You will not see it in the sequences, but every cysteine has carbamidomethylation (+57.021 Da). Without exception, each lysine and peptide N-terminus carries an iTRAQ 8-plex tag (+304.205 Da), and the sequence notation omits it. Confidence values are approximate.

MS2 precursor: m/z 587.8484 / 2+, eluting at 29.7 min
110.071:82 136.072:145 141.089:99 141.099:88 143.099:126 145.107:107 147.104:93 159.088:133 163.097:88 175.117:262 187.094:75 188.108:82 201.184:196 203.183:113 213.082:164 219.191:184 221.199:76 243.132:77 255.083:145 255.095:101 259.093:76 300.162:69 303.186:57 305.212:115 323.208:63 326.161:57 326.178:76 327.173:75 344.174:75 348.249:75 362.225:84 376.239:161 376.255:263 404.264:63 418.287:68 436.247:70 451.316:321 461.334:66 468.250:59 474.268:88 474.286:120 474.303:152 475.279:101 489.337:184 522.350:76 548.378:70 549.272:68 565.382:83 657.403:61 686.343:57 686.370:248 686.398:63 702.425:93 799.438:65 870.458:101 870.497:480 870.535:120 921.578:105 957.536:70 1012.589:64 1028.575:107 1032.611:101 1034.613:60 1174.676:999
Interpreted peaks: 175.117 = y1 | 474.286 = y3 | 686.370 = y5 | 799.438 = y6 | 376.255 = b1 | 489.337 = b2 | 344.174 = y2-NH3 | 348.249 = a1 | 461.334 = a2
Putative IDs:
#1 AIPDIWR 0.95
Mods: only the fixed ones
Calculated mass: 1173.6813 Da
Matched intensity: 17%
Bonds covered: 4 of 6
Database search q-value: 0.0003
Residues the ladder does not order: P3-D4, I5-W6

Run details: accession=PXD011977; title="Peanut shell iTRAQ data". The sample under study is from Arachis hypogaea. Sample details: run type: fraction series; material: shell; extract: high-pH reversed-phase peptide fraction; itraq channels: mixed treatment conditions. The enzyme used for digestion was trypsin. Acquisition instrument: TripleTOF 5600.